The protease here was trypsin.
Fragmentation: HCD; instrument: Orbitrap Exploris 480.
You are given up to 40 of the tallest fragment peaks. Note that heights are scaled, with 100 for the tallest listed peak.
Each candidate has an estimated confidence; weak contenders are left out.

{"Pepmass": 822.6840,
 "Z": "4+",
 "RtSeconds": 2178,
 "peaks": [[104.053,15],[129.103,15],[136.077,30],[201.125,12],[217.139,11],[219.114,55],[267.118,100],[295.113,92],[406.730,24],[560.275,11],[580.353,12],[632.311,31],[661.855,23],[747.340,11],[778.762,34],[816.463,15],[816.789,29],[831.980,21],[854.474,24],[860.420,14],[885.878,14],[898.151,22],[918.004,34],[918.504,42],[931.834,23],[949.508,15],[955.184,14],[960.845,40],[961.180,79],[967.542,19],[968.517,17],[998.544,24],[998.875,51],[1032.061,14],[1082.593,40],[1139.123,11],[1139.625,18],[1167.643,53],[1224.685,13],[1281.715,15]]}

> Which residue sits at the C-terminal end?
That is arginine (R).

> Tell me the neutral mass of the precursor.
Neutral mass = 4 × (m/z − 1.00728) = 3286.707 Da.

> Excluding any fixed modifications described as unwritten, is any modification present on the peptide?
Negative.

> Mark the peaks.
y7++: 406.730
y12++: 661.855
y15++: 831.980
y17++: 918.004
y18++: 967.542
y19++: 1032.061
y20++: 1082.593
y21++: 1139.123
y22++: 1167.643
y22+++: 778.762
y23+++: 816.463
y24+++: 854.474
y25+++: 898.151
y26+++: 931.834
y27+++: 960.845
y28+++: 998.544
b2: 295.113
a2: 267.118
int(IS): 201.125
imm M: 104.053
imm Y: 136.077
y17++ isotope: 918.504
y27+++ isotope: 961.180
y28+++ isotope: 998.875
y21++ isotope: 1139.625

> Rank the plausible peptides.
- YMISTMNLGLTEVGDKVLPLGQDVRNPNGR	0.99

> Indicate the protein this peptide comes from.
phosphoenolpyruvate carboxykinase (ATP) (C3Y92_12355, A0A4P6HLF3, Solidesulfovibrio carbinolicus), residues 335 to 364.

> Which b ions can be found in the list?
b2.

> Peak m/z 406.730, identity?
Peak m/z 406.730 -> y7++: the last 7 residues (VRNPNGR), charge 2+.